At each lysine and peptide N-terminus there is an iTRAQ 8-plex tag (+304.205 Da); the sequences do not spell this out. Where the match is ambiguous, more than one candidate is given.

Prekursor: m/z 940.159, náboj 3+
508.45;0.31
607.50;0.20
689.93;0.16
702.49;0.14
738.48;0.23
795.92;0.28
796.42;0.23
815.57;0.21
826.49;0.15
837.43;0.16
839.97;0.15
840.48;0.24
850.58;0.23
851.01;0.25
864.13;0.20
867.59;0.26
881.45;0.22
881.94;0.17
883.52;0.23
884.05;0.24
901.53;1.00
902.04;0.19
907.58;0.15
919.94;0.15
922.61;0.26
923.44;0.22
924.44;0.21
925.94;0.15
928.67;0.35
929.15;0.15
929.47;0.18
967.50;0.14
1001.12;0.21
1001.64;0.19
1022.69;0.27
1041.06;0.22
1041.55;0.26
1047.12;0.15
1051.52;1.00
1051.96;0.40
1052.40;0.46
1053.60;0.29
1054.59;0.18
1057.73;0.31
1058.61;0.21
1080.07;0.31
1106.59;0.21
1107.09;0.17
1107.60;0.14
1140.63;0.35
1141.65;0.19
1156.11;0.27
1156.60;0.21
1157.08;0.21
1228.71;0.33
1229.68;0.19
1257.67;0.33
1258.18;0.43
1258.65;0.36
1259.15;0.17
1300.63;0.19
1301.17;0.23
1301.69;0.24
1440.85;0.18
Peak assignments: 508.45 y2 +GK, 607.50 y3 +V, 738.48 y4 +M, 867.59 y5 +E, 1053.60 y6 +W, 1140.63 y7 +S, 689.93 y9²⁺ +TH, 795.92 y11²⁺ +PD, 881.45 y13²⁺ +GN, 702.49 b4, 815.57 b5 +L, 928.67 b6 +L, 1057.73 b7 +E, 1228.71 b9 +GN, 1440.85 b11 +PD, 839.97 b13²⁺ +TH, 883.52 b14²⁺ +S, 1041.06 b16²⁺ +WE, 1106.59 b17²⁺ +M, 1156.11 b18²⁺ +V, 967.50 b15-H2O²⁺, 1054.59 y6 M+1, 1058.61 b7 M+1, 1141.65 y7 M+1, 1229.68 b9 M+1
Call: AINVLLEGNPDTHSWEMVGK
How sure: high, 99%
Elemental formula: C111[13C]14H200N32[15N]2O37S
Calculated monoisotopic mass: 2817.4945 Da
Intensity explained: 36%
Bond coverage: 12 of 19
Protein: Ubiquitin associated protein 2-like (Ubap2l, A0A8I5ZUK2)
Location: 82-101
Measured neutral mass: 2817.455 Da
Residues the ladder does not order: A1-V4, G8-N9, P10-D11, T12-H13, G19-K20

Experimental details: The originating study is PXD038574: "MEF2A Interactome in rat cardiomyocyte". The sample originates from Rattus norvegicus. The sample: strain: Sprague Dawley; material: primary neonatal cardiomyocytes; treatment: anti-Flag immunoprecipitation; medium: DMEM/F12 with 10% fetal bovine serum; mixed conditions: 3 Flag-MEF2A transfected and 3 non-transfected control IPs. Cleavage enzyme: trypsin. Mass spectrometer Orbitrap Fusion, fragmentation CID. Fragment tolerance: 0.5 m/z.